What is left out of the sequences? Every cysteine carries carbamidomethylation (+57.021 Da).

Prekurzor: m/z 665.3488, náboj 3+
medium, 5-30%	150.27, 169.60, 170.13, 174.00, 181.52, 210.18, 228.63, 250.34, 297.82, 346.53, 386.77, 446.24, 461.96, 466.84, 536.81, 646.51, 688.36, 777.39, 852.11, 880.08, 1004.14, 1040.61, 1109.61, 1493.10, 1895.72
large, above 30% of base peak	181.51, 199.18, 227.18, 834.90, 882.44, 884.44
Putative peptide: LLVDGGMEALLGHLEQGNK - 90%
Elemental formula: C86H144N24O28S; Calculated mass: 1993.0303 Da; Explained intensity: 52%; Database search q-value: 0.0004; Source protein: Cilia- and flagella-associated protein 69 ARM repeats domain-containing protein (CHLRE_03g168200v5, A0A2K3DWV9); Observed mass: 1993.025 Da; Residues whose order the peaks leave open: G5-L11, G12-H13, L14-E15, Q16-K19
Explained peaks: 199.18 a2, 227.18 b2, 446.24 y4, 688.36 y6, 777.39 y15++, 834.90 y16++, 882.44 y8, 884.44 y17++

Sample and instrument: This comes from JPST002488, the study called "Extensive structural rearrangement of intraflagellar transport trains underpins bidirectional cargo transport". Source organism: Chlamydomonas reinhardtii. Digestion was done with trypsin. Note that the instrument was Orbitrap Eclipse.